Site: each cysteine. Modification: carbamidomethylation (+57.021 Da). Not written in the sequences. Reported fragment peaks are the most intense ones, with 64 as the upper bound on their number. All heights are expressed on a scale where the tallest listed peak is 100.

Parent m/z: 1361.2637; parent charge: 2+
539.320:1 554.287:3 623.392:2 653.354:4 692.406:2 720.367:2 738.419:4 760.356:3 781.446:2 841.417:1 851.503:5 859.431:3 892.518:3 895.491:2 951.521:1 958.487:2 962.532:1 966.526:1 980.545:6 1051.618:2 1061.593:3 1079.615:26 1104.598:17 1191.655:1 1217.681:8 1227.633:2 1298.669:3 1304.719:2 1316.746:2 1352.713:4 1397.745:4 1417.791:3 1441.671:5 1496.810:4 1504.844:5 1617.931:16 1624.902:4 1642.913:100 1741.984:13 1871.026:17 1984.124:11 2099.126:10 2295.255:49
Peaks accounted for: 692.406 [y6], 892.518 [y8 +TV], 1104.598 [y10 +PD], 1217.681 [y11 +L], 1316.746 [y12 +V], 1417.791 [y13 +T], 1642.913 [y15 +PQ], 1741.984 [y16 +V], 1871.026 [y17 +E], 1984.124 [y18 +I], 2099.126 [y19 +D], 2295.255 [y21 +PV], 623.392 [b6], 738.419 [b7 +D], 851.503 [b8 +I], 980.545 [b9 +E], 1079.615 [b10 +V], 1304.719 [b12 +PQ], 1504.844 [b14 +TV], 1617.931 [b15 +L], 1624.902 [y15-H2O], 962.532 [b9-H2O], 1051.618 [a10], 539.320 [PQTVL internal], 554.287 [PVDIE internal], 653.354 [PVDIEV internal]
Top candidate: LANKPVDIEVPQTVLPDTVFEAVVK (99%)
Modified residues: none; Chemical formula: C125H205N29O38; Monoisotopic mass: 2720.5000 Da; Matched intensity: 88%; Taxon: Arabidopsis thaliana; Measured neutral mass: 2720.513 Da

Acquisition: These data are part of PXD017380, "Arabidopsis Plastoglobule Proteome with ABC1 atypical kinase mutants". Source species: Arabidopsis thaliana. Recorded for this sample: strain: Col-0; time: 2.5 weeks growth; medium: soil, 16 hour photoperiod. Cleaved with trypsin. Tandem mass spectra were obtained on Q Exactive.